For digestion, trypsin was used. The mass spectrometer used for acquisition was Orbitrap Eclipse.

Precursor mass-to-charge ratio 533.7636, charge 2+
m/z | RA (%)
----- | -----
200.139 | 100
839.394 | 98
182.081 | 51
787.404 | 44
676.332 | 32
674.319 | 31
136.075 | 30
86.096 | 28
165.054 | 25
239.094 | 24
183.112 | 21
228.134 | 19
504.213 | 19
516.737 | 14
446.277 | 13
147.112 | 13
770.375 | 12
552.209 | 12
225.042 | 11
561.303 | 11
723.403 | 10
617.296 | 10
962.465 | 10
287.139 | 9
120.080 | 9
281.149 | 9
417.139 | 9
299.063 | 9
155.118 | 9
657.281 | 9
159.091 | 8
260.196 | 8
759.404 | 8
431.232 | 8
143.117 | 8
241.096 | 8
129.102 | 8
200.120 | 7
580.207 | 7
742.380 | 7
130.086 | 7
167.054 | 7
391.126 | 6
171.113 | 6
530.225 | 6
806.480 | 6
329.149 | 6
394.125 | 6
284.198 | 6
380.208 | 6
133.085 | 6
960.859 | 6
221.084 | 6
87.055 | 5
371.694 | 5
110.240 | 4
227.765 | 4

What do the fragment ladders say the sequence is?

Precursor m/z 533.7636 at 2+ works out to 1065.513 Da neutral mass.

For the y series, read from the C-terminus and start from water plus a proton (19.018):
y1 147.112: +128.094 = K
y2 260.196: +113.084 = L/I
y3 446.277: +186.081 = W
y4 561.303: +115.026 = D
y5 676.332: +115.029 = D
y6 839.394: +163.062 = Y
Step from the final y ion to the whole peptide (MH+): 227.13 = a gap that could be A + R, or L/I + N, or Q + V

So far the sequence reads {227.13}YDDWLK, with masses in place of the unread parts. L is written for L/I.

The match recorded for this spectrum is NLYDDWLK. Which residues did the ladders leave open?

NL accounts for the 227.13 gap (calc. 227.127).
Whole peptide: calculated 1065.513 Da, measured 1065.513.

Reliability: 0.99
Peaks accounted for: 147.11 (y1); 260.20 (y2); 446.28 (y3); 561.30 (y4); 676.33 (y5); 839.39 (y6); 228.13 (b2); 129.10 (y1-H2O); 130.09 (y1-NH3); 87.06 (a1); 200.14 (a2); 394.13 (int. YDD); 417.14 (int. DDW); 530.23 (int. DDWL); 580.21 (int. YDDW); 86.10 (immonium L/I); 136.08 (immonium Y); 159.09 (immonium W)